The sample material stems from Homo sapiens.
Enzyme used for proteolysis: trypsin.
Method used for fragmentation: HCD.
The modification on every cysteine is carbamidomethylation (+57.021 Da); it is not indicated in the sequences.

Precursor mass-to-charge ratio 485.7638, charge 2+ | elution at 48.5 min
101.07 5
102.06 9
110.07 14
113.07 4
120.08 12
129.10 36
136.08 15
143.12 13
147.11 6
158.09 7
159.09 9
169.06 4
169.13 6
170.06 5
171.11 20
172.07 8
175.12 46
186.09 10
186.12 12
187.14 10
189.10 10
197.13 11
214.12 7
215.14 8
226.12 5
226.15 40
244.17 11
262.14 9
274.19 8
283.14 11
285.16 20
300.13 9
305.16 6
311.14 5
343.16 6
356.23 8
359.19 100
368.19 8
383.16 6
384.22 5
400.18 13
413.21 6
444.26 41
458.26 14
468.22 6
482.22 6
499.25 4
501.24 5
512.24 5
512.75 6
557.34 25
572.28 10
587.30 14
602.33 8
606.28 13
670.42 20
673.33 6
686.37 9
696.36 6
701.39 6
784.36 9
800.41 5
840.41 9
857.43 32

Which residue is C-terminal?
Aspartate (D)

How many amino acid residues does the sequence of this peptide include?
The peptide has 9 residues.

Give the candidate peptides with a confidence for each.
IGNVEVPKD, probability 99%

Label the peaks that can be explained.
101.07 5 ?
102.06 9 E immonium
110.07 14 ?
113.07 4 ?
120.08 12 ?
129.10 36 ?
136.08 15 ?
143.12 13 a2
147.11 6 ?
158.09 7 ?
159.09 9 ?
169.06 4 ?
169.13 6 ?
170.06 5 ?
171.11 20 b2
172.07 8 ?
175.12 46 ?
186.09 10 ?
186.12 12 ?
187.14 10 ?
189.10 10 ?
197.13 11 ?
214.12 7 ?
215.14 8 ?
226.12 5 ?
226.15 40 ?
244.17 11 ?
262.14 9 y2
274.19 8 ?
283.14 11 ?
285.16 20 b3
300.13 9 ?
305.16 6 ?
311.14 5 ?
343.16 6 internal NVE
356.23 8 a4
359.19 100 y3
368.19 8 ?
383.16 6 ?
384.22 5 b4
400.18 13 internal GNVE
413.21 6 ?
444.26 41 ?
458.26 14 y4
468.22 6 ?
482.22 6 ?
499.25 4 ?
501.24 5 ?
512.24 5 ?
512.75 6 ?
557.34 25 ?
572.28 10 ?
587.30 14 y5
602.33 8 ?
606.28 13 ?
670.42 20 ?
673.33 6 ?
686.37 9 y6
696.36 6 ?
701.39 6 ?
784.36 9 ?
800.41 5 y7
840.41 9 y8-17
857.43 32 y8